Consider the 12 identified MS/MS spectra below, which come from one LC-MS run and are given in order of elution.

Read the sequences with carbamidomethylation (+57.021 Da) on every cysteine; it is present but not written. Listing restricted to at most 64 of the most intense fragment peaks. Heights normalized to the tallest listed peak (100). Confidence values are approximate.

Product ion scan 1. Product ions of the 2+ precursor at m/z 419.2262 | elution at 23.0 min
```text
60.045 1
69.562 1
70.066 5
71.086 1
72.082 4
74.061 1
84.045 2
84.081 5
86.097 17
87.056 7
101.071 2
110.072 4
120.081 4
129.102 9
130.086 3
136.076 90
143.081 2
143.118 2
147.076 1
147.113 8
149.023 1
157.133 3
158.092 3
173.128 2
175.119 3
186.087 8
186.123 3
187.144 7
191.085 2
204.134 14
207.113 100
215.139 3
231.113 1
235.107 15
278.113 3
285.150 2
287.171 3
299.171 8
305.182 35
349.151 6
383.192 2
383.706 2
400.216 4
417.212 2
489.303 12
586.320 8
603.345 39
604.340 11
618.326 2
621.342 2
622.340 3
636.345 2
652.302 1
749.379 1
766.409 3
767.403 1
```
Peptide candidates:
#1 AYNAITGK | secure, 99%
What each peak is:
- 207.113: a2
- 136.076: immonium Y
- 603.345: y6
- 305.182: y3
- 86.097: immonium L/I
- 235.107: b2
- 204.134: y2
- 489.303: y5
- 129.102: y1-H2O
- 186.087: int NA
- 586.320: y6-NH3
- 299.171: int NAI
- 147.113: y1
- 187.144: int IT-CO
- 87.056: immonium N
- 349.151: b3
- 84.081: immonium K-NH3
- 400.216: int NAIT
- 130.086: y1-NH3
- 215.139: int IT
- 158.092: int NA-CO
- 278.113: int YN
- 766.409: y7
- 186.123: y2-H2O
- 287.171: y3-H2O
- 383.706: y7^2
- 749.379: y7-NH3
- 74.061: immonium T

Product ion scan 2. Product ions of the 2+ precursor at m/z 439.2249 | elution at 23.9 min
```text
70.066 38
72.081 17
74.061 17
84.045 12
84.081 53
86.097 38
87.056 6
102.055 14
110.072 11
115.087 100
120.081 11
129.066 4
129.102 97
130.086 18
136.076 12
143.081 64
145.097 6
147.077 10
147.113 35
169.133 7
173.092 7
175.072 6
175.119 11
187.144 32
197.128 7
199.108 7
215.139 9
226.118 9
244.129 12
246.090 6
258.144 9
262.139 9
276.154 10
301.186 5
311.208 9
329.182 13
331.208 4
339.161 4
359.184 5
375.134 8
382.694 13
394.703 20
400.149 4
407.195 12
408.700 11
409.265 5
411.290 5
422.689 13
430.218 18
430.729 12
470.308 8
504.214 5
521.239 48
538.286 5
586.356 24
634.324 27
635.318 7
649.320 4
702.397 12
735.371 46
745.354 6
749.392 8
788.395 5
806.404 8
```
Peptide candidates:
#1 AATINMEK | secure, 99%
What each peak is:
- 115.087: a2
- 129.102: y1-H2O
- 143.081: b2
- 84.081: immonium K-NH3
- 521.239: y4
- 735.371: y6
- 86.097: immonium L/I
- 147.113: y1
- 187.144: int TI-CO
- 634.324: y5
- 394.703: y7-H2O^2
- 430.218: precursor-H2O^2
- 130.086: y1-NH3
- 74.061: immonium T
- 102.055: immonium E
- 329.182: int TIN
- 407.195: y3
- 84.045: immonium E-H2O
- 244.129: b3
- 276.154: y2
- 215.139: int TI
- 226.118: b3-H2O
- 258.144: y2-H2O
- 806.404: y7
- 375.134: int NME
- 197.128: int TI-H2O
- 173.092: int AT
- 246.090: int NM
- 145.097: int AT-CO
- 87.056: immonium N
- 504.214: y4-NH3
- 359.184: y6-H2O^2
- 788.395: y7-H2O

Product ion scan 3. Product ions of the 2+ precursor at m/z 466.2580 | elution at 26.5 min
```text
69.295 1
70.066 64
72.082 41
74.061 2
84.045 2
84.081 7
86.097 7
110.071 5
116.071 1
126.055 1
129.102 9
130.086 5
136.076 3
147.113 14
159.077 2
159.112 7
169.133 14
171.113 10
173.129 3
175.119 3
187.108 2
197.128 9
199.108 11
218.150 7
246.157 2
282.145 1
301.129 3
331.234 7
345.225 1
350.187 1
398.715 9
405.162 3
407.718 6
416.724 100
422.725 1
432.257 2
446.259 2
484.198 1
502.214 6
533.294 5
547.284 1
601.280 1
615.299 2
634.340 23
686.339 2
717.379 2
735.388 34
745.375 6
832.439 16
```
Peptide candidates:
#1 VPTTSDIAK | secure, 99%
What each peak is:
- 416.724: y8^2
- 70.066: immonium P
- 72.082: immonium V
- 735.388: y7
- 634.340: y6
- 832.439: y8
- 169.133: a2
- 147.113: y1
- 199.108: int PT
- 171.113: int PT-CO
- 197.128: b2
- 129.102: y1-H2O
- 86.097: immonium L/I
- 218.150: y2
- 331.234: y3
- 84.081: immonium K-NH3
- 407.718: y8-H2O^2
- 502.214: int PTTSD
- 533.294: y5
- 130.086: y1-NH3
- 405.162: int TTSD
- 74.061: immonium T
- 615.299: int PTTSDI
- 717.379: y7-H2O
- 446.259: y4
- 601.280: b6

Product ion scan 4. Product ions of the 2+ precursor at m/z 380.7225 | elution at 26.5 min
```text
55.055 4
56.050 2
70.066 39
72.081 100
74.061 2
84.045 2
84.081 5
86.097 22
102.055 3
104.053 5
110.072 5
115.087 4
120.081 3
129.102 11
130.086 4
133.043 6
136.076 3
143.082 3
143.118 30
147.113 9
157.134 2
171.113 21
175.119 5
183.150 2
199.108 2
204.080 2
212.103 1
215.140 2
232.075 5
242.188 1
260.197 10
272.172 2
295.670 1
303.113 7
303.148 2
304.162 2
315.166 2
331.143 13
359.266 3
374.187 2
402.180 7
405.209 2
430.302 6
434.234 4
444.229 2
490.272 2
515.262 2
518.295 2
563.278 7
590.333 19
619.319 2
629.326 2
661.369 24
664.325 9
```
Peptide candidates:
#1 VACAVLK | secure, 99%
What each peak is:
- 72.081: immonium V
- 143.118: a2
- 661.369: y6
- 86.097: immonium L/I
- 171.113: b2
- 590.333: y5
- 331.143: b3
- 129.102: y1-H2O
- 260.197: y2
- 147.113: y1
- 303.113: int ACA
- 402.180: b4
- 430.302: y4
- 133.043: immonium C(cam)
- 232.075: int AC
- 84.081: immonium K-NH3
- 130.086: y1-NH3
- 359.266: y3
- 374.187: a4
- 444.229: int CAVL
- 204.080: int AC-CO
- 303.148: a3
- 295.670: y5^2
- 242.188: y2-H2O

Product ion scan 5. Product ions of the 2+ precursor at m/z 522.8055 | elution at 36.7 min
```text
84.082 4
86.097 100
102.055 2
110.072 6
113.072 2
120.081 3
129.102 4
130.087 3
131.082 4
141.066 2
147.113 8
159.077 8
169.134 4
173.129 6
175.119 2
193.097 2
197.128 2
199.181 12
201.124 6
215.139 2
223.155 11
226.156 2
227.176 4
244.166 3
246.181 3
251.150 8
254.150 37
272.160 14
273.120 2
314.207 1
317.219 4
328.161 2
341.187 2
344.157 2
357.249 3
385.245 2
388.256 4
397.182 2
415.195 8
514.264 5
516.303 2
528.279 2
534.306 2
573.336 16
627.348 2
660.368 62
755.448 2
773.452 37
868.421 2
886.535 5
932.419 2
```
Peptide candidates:
#1 ASIISGQAAVK | secure, 99%
What each peak is:
- 86.097: immonium L/I
- 660.368: y7
- 773.452: y8
- 254.150: b3-H2O
- 573.336: y6
- 272.160: b3
- 199.181: int II-CO
- 147.113: y1
- 159.077: b2
- 201.124: int SI
- 173.129: int SI-CO
- 886.535: y9
- 131.082: a2
- 317.219: y3
- 129.102: y1-H2O
- 227.176: int II
- 84.082: immonium K-NH3
- 388.256: y4
- 246.181: y2
- 244.166: a3
- 357.249: a4
- 130.087: y1-NH3
- 385.245: b4
- 273.120: int SGQ
- 141.066: b2-H2O
- 344.157: int SGQA
- 755.448: y8-H2O
- 328.161: int GQAA
- 314.207: int SII

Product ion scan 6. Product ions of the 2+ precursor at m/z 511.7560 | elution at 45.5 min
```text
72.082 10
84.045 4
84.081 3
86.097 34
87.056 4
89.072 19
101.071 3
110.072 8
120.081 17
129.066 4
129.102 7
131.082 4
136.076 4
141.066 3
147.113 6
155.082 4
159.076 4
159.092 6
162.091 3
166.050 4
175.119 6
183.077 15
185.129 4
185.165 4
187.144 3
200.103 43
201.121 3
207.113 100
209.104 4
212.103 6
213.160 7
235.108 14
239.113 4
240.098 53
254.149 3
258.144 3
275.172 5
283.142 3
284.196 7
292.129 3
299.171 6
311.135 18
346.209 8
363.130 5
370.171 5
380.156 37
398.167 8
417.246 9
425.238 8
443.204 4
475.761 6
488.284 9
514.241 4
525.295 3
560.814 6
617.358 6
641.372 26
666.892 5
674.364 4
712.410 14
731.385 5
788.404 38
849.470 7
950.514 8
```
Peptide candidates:
#1 SFGGWAAAQK | secure, 99%
What each peak is:
- 207.113: a2
- 788.404: y8
- 120.081: immonium F
- 235.108: b2
- 488.284: y5
- 417.246: y4
- 346.209: y3
- 129.102: y1-H2O
- 147.113: y1
- 159.092: immonium W
- 275.172: y2
- 731.385: y7
- 84.045: immonium Q-NH3
- 674.364: y6
- 84.081: immonium K-NH3
- 101.071: immonium Q
- 292.129: b3
- 258.144: y2-NH3

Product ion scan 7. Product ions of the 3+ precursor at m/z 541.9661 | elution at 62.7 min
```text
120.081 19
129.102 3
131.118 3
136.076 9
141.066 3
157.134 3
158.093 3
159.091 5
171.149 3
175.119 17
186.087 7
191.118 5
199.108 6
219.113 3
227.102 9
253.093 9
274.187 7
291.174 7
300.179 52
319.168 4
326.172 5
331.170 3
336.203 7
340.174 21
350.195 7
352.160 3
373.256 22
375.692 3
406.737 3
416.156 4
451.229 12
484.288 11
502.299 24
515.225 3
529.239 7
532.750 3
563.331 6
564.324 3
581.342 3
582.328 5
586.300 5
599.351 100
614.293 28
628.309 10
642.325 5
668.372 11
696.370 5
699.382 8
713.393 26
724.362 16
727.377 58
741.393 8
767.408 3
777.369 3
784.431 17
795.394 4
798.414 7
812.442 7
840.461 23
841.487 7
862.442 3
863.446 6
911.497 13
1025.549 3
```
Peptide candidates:
#1 VVHDYLIANPEVVR | secure, 99%
What each peak is:
- 599.351: y5
- 727.377: b6
- 300.179: y5^2
- 614.293: b5
- 713.393: y6
- 502.299: y4
- 840.461: b7
- 373.256: y3
- 175.119: y1
- 784.431: y7
- 911.497: b8
- 451.229: b4
- 484.288: y4-H2O
- 227.102: int PE
- 253.093: int HD
- 136.076: immonium Y
- 699.382: a6
- 186.087: int AN
- 812.442: precursor^2
- 336.203: b3
- 529.239: int HDYL
- 291.174: y5-H2O^2
- 274.187: y2
- 199.108: int PE-CO
- 582.328: y5-NH3
- 326.172: int PEV
- 696.370: y6-NH3
- 586.300: a5
- 416.156: int HDY
- 171.149: a2
- 767.408: y7-NH3
- 581.342: y5-H2O
- 352.160: int VHD
- 158.093: y1-NH3
- 1025.549: b9
- 515.225: int VHDY

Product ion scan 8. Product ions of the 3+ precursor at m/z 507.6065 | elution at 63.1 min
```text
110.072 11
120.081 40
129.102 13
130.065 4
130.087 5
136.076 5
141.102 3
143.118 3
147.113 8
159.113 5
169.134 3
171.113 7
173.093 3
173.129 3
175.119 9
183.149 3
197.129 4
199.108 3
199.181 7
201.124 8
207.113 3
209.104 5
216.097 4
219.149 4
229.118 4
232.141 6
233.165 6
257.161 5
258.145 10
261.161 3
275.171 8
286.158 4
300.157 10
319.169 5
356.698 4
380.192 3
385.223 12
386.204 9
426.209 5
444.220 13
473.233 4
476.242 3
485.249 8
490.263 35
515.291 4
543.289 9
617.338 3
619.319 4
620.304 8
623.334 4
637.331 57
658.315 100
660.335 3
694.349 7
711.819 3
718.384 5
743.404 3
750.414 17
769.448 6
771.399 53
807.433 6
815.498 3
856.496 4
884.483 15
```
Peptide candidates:
#1 RDATVDLLFSQQK | secure, 99%
What each peak is:
- 658.315: b6
- 637.331: y5
- 771.399: b7
- 120.081: immonium F
- 490.263: y4
- 750.414: y6
- 884.483: b8
- 444.220: b4
- 129.102: y1-H2O
- 258.145: y2-NH3
- 543.289: b5
- 386.204: b7^2
- 275.171: y2
- 147.113: y1
- 201.124: int TV
- 620.304: y5-NH3
- 233.165: int LF-CO
- 257.161: y2-H2O
- 130.087: y1-NH3
- 426.209: b4-H2O
- 319.169: y5^2
- 216.097: int SQ
- 473.233: y4-NH3
- 515.291: a5
- 619.319: y5-H2O
- 229.118: int DL
- 261.161: int LF
- 173.093: int AT
- 173.129: int TV-CO
- 743.404: a7

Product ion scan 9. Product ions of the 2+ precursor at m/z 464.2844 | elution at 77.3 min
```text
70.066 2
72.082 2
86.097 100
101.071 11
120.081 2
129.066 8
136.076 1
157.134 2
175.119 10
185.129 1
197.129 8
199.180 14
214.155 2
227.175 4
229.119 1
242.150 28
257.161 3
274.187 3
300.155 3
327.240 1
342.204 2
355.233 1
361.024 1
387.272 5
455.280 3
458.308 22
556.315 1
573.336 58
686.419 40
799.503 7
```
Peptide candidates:
#1 GALLDALVR | secure, 99%
What each peak is:
- 86.097: immonium L/I
- 573.336: y5
- 686.419: y6
- 242.150: b3
- 458.308: y4
- 199.180: int LL-CO
- 101.071: a2
- 175.119: y1
- 129.066: b2
- 799.503: y7
- 387.272: y3
- 227.175: int LL
- 300.155: int LDA
- 274.187: y2
- 455.280: precursor-H2O^2
- 257.161: y2-NH3
- 72.082: immonium V
- 342.204: int LLD
- 157.134: int AL-CO
- 214.155: a3
- 327.240: a4
- 229.119: int LD
- 556.315: y5-NH3
- 355.233: b4
- 185.129: int AL

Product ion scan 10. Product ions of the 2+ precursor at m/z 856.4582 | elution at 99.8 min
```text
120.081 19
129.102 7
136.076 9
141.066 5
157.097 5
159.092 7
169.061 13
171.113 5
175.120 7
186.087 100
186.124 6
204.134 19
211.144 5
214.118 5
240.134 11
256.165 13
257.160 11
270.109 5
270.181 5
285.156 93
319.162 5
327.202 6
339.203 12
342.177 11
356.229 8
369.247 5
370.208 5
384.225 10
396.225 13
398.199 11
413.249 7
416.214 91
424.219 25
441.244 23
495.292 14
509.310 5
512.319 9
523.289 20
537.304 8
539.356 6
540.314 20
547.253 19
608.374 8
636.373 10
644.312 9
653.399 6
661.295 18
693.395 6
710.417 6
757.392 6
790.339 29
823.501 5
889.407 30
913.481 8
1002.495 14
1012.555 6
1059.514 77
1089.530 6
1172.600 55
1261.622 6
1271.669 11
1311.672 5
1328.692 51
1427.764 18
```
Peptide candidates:
#1 ANVVGVLGLVENMPDGK | secure, 99%
What each peak is:
- 186.087: b2
- 285.156: b3
- 416.214: y4
- 1059.514: y10
- 1172.600: y11
- 1328.692: y13
- 889.407: y8
- 790.339: y7
- 424.219: b5-NH3
- 441.244: b5
- 523.289: b6-NH3
- 540.314: b6
- 547.253: y5
- 204.134: y2
- 1427.764: y14
- 661.295: y6
- 1002.495: y9
- 169.061: b2-NH3
- 256.165: int VVG
- 1271.669: y12
- 398.199: y4-H2O
- 257.160: a3
- 636.373: b7-NH3
- 384.225: b4
- 512.319: a6
- 356.229: a4
- 413.249: a5
- 129.102: y1-H2O
- 653.399: b7
- 693.395: b8-NH3
- 327.202: int GVLG
- 710.417: b8
- 186.124: y2-H2O
- 369.247: int VGVL
- 1311.672: y13-NH3
- 823.501: b9
- 171.113: int LG
- 270.181: int GVL
- 157.097: int VG
- 319.162: y3
- 370.208: int NVVG
- 270.109: int PDG
- 214.118: int NV

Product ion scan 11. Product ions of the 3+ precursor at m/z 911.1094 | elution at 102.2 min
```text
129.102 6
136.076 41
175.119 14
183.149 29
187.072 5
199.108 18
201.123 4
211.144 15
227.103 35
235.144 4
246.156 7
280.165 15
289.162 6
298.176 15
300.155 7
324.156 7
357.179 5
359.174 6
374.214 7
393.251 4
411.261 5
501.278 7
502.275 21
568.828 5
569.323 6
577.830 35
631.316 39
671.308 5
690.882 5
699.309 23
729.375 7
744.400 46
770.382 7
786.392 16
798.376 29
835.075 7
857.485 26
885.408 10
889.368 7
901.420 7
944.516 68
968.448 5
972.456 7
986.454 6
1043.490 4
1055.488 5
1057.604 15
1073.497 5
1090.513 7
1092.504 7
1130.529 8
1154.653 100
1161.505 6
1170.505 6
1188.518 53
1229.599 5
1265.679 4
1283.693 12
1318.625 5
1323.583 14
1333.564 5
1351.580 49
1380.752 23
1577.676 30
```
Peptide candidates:
#1 DAIFDHVSTSDYPEPLSLLEQQAR | secure, 99%
What each peak is:
- 1154.653: y10
- 944.516: y8
- 1188.518: b11
- 1351.580: b12
- 744.400: y6
- 136.076: immonium Y
- 631.316: y5
- 577.830: y10^2
- 227.103: int PE
- 1577.676: b14
- 798.376: b7
- 183.149: int PL-CO
- 857.485: y7
- 699.309: b6
- 1380.752: y12
- 502.275: y4
- 199.108: int PE-CO
- 280.165: int PLS-H2O
- 298.176: int PLS
- 1057.604: y9
- 211.144: int PL
- 175.119: y1
- 1323.583: a12
- 1283.693: y11
- 885.408: b8
- 324.156: int PEP
- 246.156: y2
- 770.382: a7
- 300.155: b3
- 374.214: y3
- 1170.505: b11-H2O
- 569.323: y10-NH3^2
- 986.454: b9
- 968.448: b9-H2O
- 1073.497: b10
- 411.261: int PLSL
- 690.882: y12^2
- 1333.564: b12-H2O
- 568.828: y10-H2O^2
- 187.072: b2
- 1055.488: b10-H2O
- 201.123: int LS
- 1265.679: y11-H2O

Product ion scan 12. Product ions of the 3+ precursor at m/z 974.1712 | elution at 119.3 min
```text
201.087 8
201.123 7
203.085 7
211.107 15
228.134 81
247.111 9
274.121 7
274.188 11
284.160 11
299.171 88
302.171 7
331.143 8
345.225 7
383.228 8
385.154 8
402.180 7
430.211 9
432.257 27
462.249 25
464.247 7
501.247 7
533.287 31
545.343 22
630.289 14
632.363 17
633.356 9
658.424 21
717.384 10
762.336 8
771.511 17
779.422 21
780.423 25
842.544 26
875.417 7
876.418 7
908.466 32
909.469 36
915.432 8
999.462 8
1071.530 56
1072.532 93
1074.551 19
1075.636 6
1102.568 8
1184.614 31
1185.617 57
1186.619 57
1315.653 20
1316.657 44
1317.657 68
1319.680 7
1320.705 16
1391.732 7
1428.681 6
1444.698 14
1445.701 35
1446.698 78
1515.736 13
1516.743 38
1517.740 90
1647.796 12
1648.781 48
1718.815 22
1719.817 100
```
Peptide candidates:
#1 SITVTNTPGVLTEDTADMTMALILSVAR | probable, 90%
What each peak is:
- 1719.817: y16-NH3
- 432.257: y4
- 842.544: y8
- 545.343: y5
- 658.424: y6
- 771.511: y7
- 1320.705: y12
- 284.160: b3-H2O
- 717.384: b7
- 383.228: b4-H2O
- 1102.568: y21^2
- 1391.732: y13
- 302.171: b3
- 201.123: b2
- 345.225: y3

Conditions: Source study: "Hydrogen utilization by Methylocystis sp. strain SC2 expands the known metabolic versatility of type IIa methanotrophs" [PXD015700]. The analysed material came from Methylocystis hydrogenophila. Sample conditions: strain: SC2; material: cells. Digested with trypsin. The mass spectrometer was Q Exactive.